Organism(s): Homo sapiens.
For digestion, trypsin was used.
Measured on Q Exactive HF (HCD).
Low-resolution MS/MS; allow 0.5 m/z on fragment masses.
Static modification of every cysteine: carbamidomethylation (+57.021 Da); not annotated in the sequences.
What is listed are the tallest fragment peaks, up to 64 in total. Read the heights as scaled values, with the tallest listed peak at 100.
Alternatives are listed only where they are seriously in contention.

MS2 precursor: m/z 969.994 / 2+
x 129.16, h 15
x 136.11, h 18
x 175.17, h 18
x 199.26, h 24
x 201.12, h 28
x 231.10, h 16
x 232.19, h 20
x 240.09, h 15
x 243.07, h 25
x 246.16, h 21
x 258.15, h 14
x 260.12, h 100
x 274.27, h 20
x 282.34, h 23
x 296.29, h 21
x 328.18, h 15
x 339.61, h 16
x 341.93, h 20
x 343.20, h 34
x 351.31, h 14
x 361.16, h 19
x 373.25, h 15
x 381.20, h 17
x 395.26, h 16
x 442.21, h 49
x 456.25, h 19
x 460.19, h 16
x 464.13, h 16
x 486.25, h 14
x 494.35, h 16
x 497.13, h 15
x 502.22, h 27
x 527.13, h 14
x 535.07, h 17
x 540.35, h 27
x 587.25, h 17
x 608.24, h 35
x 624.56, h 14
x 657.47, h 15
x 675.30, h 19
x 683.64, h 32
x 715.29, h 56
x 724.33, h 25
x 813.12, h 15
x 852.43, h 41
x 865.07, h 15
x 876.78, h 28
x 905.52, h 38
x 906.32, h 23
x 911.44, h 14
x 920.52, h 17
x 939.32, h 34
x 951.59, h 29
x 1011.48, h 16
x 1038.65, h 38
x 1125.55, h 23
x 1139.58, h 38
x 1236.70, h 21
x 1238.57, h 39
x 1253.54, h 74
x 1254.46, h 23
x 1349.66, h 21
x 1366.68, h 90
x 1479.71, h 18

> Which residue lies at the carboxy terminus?
It is lysine (K).

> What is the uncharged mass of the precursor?
1937.973 Da. Working: subtract the proton mass 1.00728 from the m/z, then multiply by 2.

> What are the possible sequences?
  VCLSILNTWHGRPEEK | 99%

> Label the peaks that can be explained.
y1-H2O at 129.16, a2 at 232.19, y2-H2O at 258.15, b2 at 260.12, b3 at 373.25, b4-H2O at 442.21, b4 at 460.19, y4 at 502.22, y11 2+ at 683.64, y6 at 715.29, y7 at 852.43, y15 2+ at 920.52, y8 at 1038.65, y9 at 1139.58, y10 at 1253.54, y10 isotope at 1254.46, y11-NH3 at 1349.66, y11 at 1366.68, y12 at 1479.71

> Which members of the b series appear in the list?
b2, b3 and b4.

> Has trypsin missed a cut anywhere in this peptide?
Missed cleavages: none.